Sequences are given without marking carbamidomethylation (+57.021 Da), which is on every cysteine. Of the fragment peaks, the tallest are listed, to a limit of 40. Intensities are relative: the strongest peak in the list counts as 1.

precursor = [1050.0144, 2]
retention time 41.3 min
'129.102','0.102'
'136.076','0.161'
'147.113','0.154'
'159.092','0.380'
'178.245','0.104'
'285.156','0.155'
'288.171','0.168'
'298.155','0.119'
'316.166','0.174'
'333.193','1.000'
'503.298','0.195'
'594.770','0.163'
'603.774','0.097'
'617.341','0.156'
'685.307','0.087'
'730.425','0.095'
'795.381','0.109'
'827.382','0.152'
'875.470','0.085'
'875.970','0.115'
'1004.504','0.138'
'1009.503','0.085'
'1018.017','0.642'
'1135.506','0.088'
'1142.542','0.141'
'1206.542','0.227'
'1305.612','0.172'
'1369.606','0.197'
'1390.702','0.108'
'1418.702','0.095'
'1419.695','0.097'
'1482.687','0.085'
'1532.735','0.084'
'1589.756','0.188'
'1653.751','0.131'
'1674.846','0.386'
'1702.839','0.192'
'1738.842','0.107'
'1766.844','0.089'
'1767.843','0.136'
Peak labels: 147.113 = y1, 333.193 = y2, 503.298 = y4, 617.341 = y5, 730.425 = y6, 875.470 = y15^2, 1135.506 = b10, 1206.542 = b11, 603.774 = b11^2, 1369.606 = b12, 685.307 = b12^2, 1482.687 = b13, 1653.751 = b15, 827.382 = b15^2, 1766.844 = b16, 129.102 = y1-H2O, 316.166 = y2-NH3, 1142.542 = b11-CH4SO, 594.770 = b11-H2O^2, 1305.612 = b12-CH4SO, 1532.735 = b14-CH4SO, 1589.756 = b15-CH4SO, 1702.839 = b16-CH4SO, 1738.842 = a16, 1018.017 = p-CH4SO^2, 285.156 = LNG internal, 136.076 = imm. Y, 159.092 = imm. W, 875.970 = y15^2 iso1, 1767.843 = b16 iso1
Likeliest peptide: M[Oxidation]SDADRLQTTAYLNGIWK (0.99)
Formula: C91H143N25O30S
Calculated mass: 2098.0153 Da
Bond coverage: 9 of 17
Protein's organism: Prevotella intermedia
Observed mass: 2098.014 Da

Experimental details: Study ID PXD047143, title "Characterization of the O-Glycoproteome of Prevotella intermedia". Organism of origin: Prevotella intermedia ATCC 25611 = DSM 20706. The sample: strain: ATCC 25611. For digestion, trypsin was used. Recorded on Orbitrap Fusion Lumos.